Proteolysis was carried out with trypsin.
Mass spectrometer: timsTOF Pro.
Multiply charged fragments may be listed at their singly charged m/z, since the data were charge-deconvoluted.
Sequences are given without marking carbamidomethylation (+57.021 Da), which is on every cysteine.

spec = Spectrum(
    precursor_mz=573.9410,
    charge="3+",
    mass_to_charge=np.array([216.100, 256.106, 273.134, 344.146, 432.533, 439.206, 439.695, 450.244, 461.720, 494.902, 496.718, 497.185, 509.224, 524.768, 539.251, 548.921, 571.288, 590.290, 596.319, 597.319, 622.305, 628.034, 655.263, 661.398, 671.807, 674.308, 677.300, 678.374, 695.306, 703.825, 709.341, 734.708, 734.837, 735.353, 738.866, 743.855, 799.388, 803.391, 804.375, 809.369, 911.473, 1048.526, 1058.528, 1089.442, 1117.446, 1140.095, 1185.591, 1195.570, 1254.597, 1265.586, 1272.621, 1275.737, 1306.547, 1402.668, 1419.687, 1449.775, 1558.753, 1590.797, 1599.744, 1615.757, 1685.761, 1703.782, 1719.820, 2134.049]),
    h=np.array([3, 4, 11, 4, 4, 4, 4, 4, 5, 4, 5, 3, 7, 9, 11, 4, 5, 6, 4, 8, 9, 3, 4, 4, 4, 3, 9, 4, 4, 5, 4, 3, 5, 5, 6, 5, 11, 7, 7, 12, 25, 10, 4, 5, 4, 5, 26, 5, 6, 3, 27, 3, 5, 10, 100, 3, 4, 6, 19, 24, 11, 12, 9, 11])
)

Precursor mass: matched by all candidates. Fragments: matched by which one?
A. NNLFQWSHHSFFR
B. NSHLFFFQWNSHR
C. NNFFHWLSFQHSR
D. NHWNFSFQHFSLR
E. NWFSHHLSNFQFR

The answer is E. The b and y ion matches total 1 for A, 1 for B, 1 for C, 1 for D and 10 for E.

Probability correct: 0.99
Ion assignments: 1419.687 y11 | 1272.621 y10 | 1185.591 y9 | 911.473 y7 | 273.134 a2 | 1048.526 y8 | 1402.668 y11-NH3 | 1719.820 precursor | 524.768 y8++ | 597.319 y4 | 509.224 int FSHH | 803.391 y12++ | 1254.597 y10-H2O | 496.718 b8-NH3++ | 461.720 b7++ | 655.263 b5-NH3 | 450.244 y3